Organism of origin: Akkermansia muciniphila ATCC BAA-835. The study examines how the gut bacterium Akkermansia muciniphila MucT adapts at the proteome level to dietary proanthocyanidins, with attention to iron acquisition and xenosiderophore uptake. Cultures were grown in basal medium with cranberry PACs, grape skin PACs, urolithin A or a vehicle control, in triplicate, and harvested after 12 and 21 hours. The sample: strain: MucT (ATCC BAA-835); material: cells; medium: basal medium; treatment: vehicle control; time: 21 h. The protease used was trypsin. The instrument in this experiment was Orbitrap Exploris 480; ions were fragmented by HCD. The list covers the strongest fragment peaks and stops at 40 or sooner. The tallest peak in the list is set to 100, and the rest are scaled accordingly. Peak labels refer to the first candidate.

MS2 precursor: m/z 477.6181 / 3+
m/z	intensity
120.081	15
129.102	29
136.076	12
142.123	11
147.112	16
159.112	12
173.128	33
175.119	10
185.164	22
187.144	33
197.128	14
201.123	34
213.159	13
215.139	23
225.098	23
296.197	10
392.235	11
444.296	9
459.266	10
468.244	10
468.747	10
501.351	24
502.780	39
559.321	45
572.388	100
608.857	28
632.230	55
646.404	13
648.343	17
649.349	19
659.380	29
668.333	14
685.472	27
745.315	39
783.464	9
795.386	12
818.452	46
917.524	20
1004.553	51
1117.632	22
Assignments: y1 +K = 147.112; y5 = 646.404; y7 +GD = 818.452; y8 +V = 917.524; y8^2+ = 459.266; y9 +S = 1004.553; y9^2+ = 502.780; y10 +L = 1117.632; y10^2+ = 559.321; y11^2+ +V = 608.857; y12^2+ +T = 659.380; b2 +IT = 215.139; y1-H2O = 129.102; b2-H2O = 197.128; b3-H2O = 296.197; a2 = 187.144; int. TV-CO = 173.128; int. VL-CO = 185.164; int. TV = 201.123; int. VL = 213.159
Best match: ITVLSVGDGKWKK, 99%
Mods: none
Matched intensity: 55%
Bonds covered: 8 of 12
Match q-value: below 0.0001
Source protein: Probable endolytic peptidoglycan transglycosylase RlpA (rlpA, B2UMR5)
Position in protein: 151-163
Organism: Akkermansia muciniphila
Precursor neutral mass: 1429.832 Da
Order not fixed by the main ion series: G7-D8, G9-K12